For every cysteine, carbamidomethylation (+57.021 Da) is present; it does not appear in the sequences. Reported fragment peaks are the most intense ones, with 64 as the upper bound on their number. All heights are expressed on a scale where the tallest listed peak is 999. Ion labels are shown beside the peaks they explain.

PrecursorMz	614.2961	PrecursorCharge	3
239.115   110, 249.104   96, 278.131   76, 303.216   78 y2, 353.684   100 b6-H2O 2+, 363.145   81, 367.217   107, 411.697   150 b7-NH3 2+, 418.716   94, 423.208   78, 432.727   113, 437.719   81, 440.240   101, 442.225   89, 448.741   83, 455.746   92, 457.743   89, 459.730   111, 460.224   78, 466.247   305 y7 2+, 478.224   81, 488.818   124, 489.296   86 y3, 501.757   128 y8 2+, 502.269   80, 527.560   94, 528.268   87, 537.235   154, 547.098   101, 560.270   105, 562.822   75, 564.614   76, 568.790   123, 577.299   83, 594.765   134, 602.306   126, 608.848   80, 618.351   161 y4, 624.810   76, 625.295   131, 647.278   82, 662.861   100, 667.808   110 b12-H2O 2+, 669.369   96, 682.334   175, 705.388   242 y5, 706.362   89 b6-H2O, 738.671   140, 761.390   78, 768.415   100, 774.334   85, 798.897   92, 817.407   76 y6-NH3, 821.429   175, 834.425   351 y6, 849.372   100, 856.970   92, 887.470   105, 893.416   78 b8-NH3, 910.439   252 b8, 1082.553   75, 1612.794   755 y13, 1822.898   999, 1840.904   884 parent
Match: EVTKHEDAPESEWKR (0.90)
Mods: none
Theoretical neutral mass: 1839.8751 Da
Error: -4.7 ppm
Matched intensity: 40%
Bond coverage: 8 of 14
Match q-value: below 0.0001
Residues whose order the peaks leave open: E1-V2, T3-D7, K14-R15

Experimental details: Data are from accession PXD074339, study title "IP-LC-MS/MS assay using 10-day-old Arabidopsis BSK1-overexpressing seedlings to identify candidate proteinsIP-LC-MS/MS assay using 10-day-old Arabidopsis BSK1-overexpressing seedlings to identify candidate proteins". Sampled organism(s): Arabidopsis thaliana. The sample: material: seedlings; time: 10 days; extract: anti-GFP immunoprecipitation. Digestion of the proteins employed trypsin. Recorded with CID fragmentation (instrument: timsTOF Pro).